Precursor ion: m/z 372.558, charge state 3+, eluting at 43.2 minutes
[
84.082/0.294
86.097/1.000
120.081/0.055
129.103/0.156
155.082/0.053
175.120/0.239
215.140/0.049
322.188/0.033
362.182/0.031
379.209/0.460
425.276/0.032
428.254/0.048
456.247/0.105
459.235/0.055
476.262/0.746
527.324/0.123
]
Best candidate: VKELGLPGFR
Estimated probability: 99%
Mods: none
Chemical formula: C52H86N14O13
Calculated mass: 1114.6499 Da
Backbone bonds with an ion: 5 of 9
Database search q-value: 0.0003
Precursor neutral mass: 1114.652 Da
Residues whose order the peaks leave open: V1-G5
Annotation:
86.10 L/I immonium
476.26 y4
379.21 y3
84.08 K-17 immonium
175.12 y1
527.32 b5
459.24 y4-17
120.08 F immonium
155.08 internal PG
428.25 internal KELG
322.19 y2
362.18 y3-17

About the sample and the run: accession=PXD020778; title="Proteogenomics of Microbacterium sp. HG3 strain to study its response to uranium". The specimen is from Microbacterium sp. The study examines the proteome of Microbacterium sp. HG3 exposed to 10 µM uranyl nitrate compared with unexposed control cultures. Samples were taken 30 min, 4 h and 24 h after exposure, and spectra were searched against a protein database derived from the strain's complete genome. The digest was prepared with trypsin. Run on Q Exactive HF.